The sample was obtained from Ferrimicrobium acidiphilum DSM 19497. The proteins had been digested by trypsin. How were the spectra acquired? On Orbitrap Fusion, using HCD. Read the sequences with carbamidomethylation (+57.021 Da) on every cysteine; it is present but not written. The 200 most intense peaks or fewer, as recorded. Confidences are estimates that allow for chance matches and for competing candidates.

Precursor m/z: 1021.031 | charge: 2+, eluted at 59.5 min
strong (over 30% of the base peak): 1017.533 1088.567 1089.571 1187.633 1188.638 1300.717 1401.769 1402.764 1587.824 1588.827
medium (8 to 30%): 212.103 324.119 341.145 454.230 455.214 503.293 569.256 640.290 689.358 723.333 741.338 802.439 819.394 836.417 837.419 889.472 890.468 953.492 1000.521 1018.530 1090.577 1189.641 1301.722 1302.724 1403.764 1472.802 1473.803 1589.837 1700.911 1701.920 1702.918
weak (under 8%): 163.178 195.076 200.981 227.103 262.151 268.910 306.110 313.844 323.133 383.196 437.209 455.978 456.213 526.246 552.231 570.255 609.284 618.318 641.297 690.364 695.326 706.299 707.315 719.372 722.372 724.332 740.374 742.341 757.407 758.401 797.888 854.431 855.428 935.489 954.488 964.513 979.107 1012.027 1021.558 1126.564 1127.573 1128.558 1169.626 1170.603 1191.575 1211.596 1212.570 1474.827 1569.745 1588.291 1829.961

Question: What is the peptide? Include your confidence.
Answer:
  NPELDATLVAQSIADQISR: 99%

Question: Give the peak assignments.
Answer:
- y10, 1088.567
- y11, 1187.633
- y10 13C, 1089.571
- y15, 1587.824
- y11 13C, 1188.638
- y12, 1300.717
- y13, 1401.769
- y9, 1017.533
- y15 13C, 1588.827
- y13 13C, 1402.764
- y8, 889.472
- y12 13C, 1301.722
- y6, 689.358
- b3, 341.145
- y14, 1472.802
- b2, 212.103
- b5, 569.256
- y16, 1700.911
- b8-18, 836.417
- y14 13C, 1473.803
- b7-18, 723.333
- y4, 503.293
- y9 13C, 1018.530
- y16 13C, 1701.920
- y15 13C2, 1589.837
- b6, 640.290
- int PELD, 455.214
- y11 13C2, 1189.641
- b7, 741.338
- b9, 953.492
- y10 13C2, 1090.577
- y8 13C, 890.468
- y13 13C2, 1403.764
- y16 13C2, 1702.918
- b4, 454.230
- y7, 802.439
- y12 13C2, 1302.724
- b8-18 13C, 837.419
- b3-17, 324.119
- b7-18 13C, 724.332
- y5, 618.318
- b8, 854.431
- precursor-18(2+), 1012.027
- y6 13C, 690.364
- int PE, 227.103
- y11-17, 1170.603
- b9 13C, 954.488
- b9-18, 935.489
- b5-17, 552.231
- y17, 1829.961
- y2, 262.151
- b2-17, 195.076
- b5 13C, 570.255
- b8 13C, 855.428
- int PELDA, 526.246
- int PELD 13C, 456.213
- b3-18, 323.133
- b7 13C, 742.341
- y11-18, 1169.626
- b6 13C, 641.297

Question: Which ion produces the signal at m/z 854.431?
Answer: Assignment for m/z 854.431: b8, i.e. the first 8 residues (NPELDATL), charge 1+.

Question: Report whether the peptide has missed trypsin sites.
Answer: It has none.